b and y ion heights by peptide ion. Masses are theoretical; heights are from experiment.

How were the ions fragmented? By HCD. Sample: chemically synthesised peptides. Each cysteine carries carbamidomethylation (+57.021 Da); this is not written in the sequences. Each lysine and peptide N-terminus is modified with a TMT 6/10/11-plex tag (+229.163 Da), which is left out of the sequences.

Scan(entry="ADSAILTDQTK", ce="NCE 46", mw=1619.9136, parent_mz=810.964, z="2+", peakList={
    301.207: (27, "b1"),
    376.276: (26, "y1"),
    416.234: (91, "b2"),
    477.323: (16, "y2"),
    503.266: (73, "b3"),
    574.303: (100, "b4"),
    605.382: (16, "y3"),
    687.387: (37, "b5"),
    720.409: (5, "y4"),
    800.472: (9, "b6"),
    821.457: (5, "y5"),
    901.519: (1, "b7"),
    934.541: (4, "y6"),
    1016.546: (5, "b8")
})

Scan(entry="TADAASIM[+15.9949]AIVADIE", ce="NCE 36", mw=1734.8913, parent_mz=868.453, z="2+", peakList={
    148.060: (14, "y1"),
    261.145: (21, "y2"),
    402.255: (4, "b2"),
    517.282: (25, "b3"),
    588.319: (18, "b4"),
    659.361: (82, "y6"),
    746.388: (100, "b6"),
    859.472: (93, "b7"),
    1006.508: (39, "b8"),
    1077.550: (82, "y10"),
    1190.629: (18, "b10"),
    1289.697: (4, "b11"),
    1475.761: (4, "b13")
})

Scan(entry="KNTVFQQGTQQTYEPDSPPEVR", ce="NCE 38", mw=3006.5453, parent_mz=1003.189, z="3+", peakList={
    175.119: (17, "y1"),
    274.187: (27, "y2"),
    294.218: (1, "b1²⁺"),
    299.171: (2, "y5²⁺"),
    351.239: (4, "b2²⁺"),
    401.763: (22, "b3²⁺"),
    403.230: (1, "y3"),
    448.727: (2, "y8²⁺"),
    451.297: (29, "b4²⁺"),
    500.283: (9, "y4"),
    524.831: (28, "b5²⁺"),
    587.428: (8, "b1"),
    588.861: (36, "b6²⁺"),
    597.336: (35, "y5"),
    652.890: (26, "b7²⁺"),
    681.401: (22, "b8²⁺"),
    684.367: (100, "y6"),
    701.471: (5, "b2"),
    731.925: (16, "b9²⁺"),
    795.954: (15, "b10²⁺"),
    799.394: (4, "y7"),
    802.519: (10, "b3"),
    859.983: (9, "b11²⁺"),
    896.447: (46, "y8"),
    901.587: (14, "b4"),
    910.507: (4, "b12²⁺"),
    1025.490: (8, "y9"),
    1048.656: (10, "b5"),
    1056.560: (2, "b14²⁺"),
    1176.714: (9, "b6"),
    1188.553: (10, "y10"),
    1289.601: (10, "y11"),
    1304.773: (5, "b7"),
    1361.794: (2, "b8"),
    1417.659: (4, "y12"),
    1462.842: (2, "b9"),
    1545.718: (1, "y13"),
    1590.900: (1, "b10"),
    1703.787: (2, "y15")
})

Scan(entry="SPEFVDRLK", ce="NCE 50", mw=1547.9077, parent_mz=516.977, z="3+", peakList={
    317.202: (91, "b1"),
    323.234: (15, "y3²⁺"),
    376.276: (64, "y1"),
    380.748: (1, "y4²⁺"),
    414.255: (3, "b2"),
    430.282: (1, "y5²⁺"),
    489.360: (35, "y2"),
    503.816: (4, "y6²⁺"),
    530.785: (2, "b7²⁺"),
    543.298: (100, "b3"),
    568.337: (2, "y7²⁺"),
    587.327: (2, "b8²⁺"),
    616.864: (5, "y8²⁺"),
    645.461: (3, "y3"),
    690.366: (27, "b4"),
    789.434: (3, "b5"),
    904.461: (7, "b6"),
    1006.625: (2, "y6"),
    1060.562: (3, "b7"),
    1135.667: (2, "y7"),
    1232.720: (2, "y8")
})

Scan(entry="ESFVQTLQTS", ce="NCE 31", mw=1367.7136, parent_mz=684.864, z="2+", peakList={
    106.050: (10, "y1"),
    207.098: (29, "y2"),
    335.156: (19, "y3"),
    359.213: (5, "b1"),
    446.245: (6, "b2"),
    448.240: (1, "y4"),
    593.313: (52, "b3"),
    692.382: (100, "b4"),
    820.440: (81, "b5"),
    921.488: (89, "b6"),
    1034.572: (48, "b7"),
    1162.631: (16, "b8")
})

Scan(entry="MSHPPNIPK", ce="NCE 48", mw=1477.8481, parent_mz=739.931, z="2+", peakList={
    361.211: (45, "b1"),
    376.276: (19, "y1"),
    447.784: (2, "y6²⁺"),
    448.243: (47, "b2"),
    473.328: (100, "y2"),
    585.302: (19, "b3"),
    586.413: (5, "y3"),
    700.456: (3, "y4"),
    797.508: (7, "y5"),
    893.450: (2, "b6")
})

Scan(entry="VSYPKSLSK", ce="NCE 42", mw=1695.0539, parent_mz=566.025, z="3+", peakList={
    329.239: (77, "b1"),
    376.276: (35, "y1"),
    416.271: (79, "b2"),
    463.308: (50, "y2"),
    510.845: (4, "y5²⁺"),
    517.326: (13, "b5²⁺"),
    559.371: (100, "y6²⁺"),
    560.842: (16, "b6²⁺"),
    576.392: (22, "y3"),
    579.334: (49, "b3"),
    617.384: (9, "b7²⁺"),
    640.903: (19, "y7²⁺"),
    660.900: (5, "b8²⁺"),
    663.424: (43, "y4"),
    676.387: (1, "b4"),
    684.419: (44, "y8²⁺"),
    1020.682: (2, "y5"),
    1117.734: (11, "y6"),
    1367.830: (4, "y8")
})

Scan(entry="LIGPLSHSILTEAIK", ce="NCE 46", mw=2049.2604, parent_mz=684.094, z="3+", peakList={
    343.254: (83, "b1"),
    376.276: (100, "y1"),
    452.289: (3, "y6²⁺"),
    456.338: (56, "b2"),
    474.297: (13, "b7²⁺"),
    489.360: (48, "y2"),
    513.360: (86, "b3"),
    517.813: (27, "b8²⁺"),
    560.397: (33, "y3"),
    574.355: (3, "b9²⁺"),
    610.413: (7, "b4"),
    689.440: (14, "y4"),
    723.497: (64, "b5"),
    790.487: (24, "y5"),
    810.529: (82, "b6"),
    903.571: (11, "y6"),
    1016.655: (3, "y7"),
    1103.687: (3, "y8")
})

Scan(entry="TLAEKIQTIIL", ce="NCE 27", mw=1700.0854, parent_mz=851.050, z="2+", peakList={
    245.186: (1, "y2"),
    331.218: (3, "b1"),
    444.302: (3, "b2"),
    501.323: (2, "b5²⁺"),
    515.339: (2, "b3"),
    557.865: (5, "b6²⁺"),
    621.895: (15, "b7²⁺"),
    644.382: (3, "b4"),
    672.419: (28, "b8²⁺"),
    728.961: (88, "b9²⁺"),
    785.503: (100, "b10²⁺"),
    1057.718: (1, "y7"),
    1114.724: (1, "b6"),
    1257.798: (1, "y9")
})

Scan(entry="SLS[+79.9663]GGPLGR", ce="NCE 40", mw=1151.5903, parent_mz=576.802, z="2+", peakList={
    175.119: (100, "y1"),
    232.140: (13, "y2"),
    317.202: (39, "b1"),
    430.286: (17, "b2"),
    442.277: (17, "y4"),
    499.299: (41, "y5"),
    556.320: (50, "y6"),
    711.328: (12, "b5")
})

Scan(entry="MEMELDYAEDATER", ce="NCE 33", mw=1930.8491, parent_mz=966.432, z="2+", peakList={
    175.119: (47, "y1"),
    304.162: (5, "y2"),
    361.211: (30, "b1"),
    405.209: (3, "y3"),
    476.246: (100, "y4"),
    490.253: (49, "b2"),
    591.273: (21, "y5"),
    621.294: (20, "b3"),
    720.316: (2, "y6"),
    750.336: (46, "b4"),
    791.353: (8, "y7"),
    863.420: (19, "b5"),
    954.416: (79, "y8"),
    978.447: (98, "b6"),
    1069.443: (16, "y9"),
    1141.511: (20, "b7"),
    1182.527: (20, "y10"),
    1212.548: (16, "b8"),
    1311.570: (13, "y11"),
    1341.590: (10, "b9"),
    1442.610: (19, "y12"),
    1456.617: (27, "b10"),
    1527.654: (3, "b11"),
    1571.653: (14, "y13")
})

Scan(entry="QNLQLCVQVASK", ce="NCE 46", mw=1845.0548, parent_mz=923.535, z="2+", peakList={
    358.229: (77, "b1"),
    376.276: (23, "y1"),
    463.308: (25, "y2"),
    472.272: (100, "b2"),
    534.345: (23, "y3"),
    585.356: (49, "b3"),
    633.413: (10, "y4"),
    713.414: (57, "b4"),
    761.472: (5, "y5"),
    826.498: (16, "b5"),
    860.540: (3, "y6"),
    986.529: (10, "b6"),
    1020.571: (2, "y7"),
    1085.598: (3, "b7"),
    1213.656: (2, "b8")
})

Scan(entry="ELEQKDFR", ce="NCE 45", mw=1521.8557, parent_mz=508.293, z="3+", peakList={
    175.119: (41, "y1"),
    322.187: (100, "y2"),
    359.213: (32, "b1"),
    437.214: (3, "y3"),
    461.769: (1, "y5²⁺"),
    472.297: (17, "b2"),
    543.832: (3, "b5²⁺"),
    582.832: (2, "y7²⁺"),
    601.339: (33, "b3"),
    729.398: (8, "b4")
})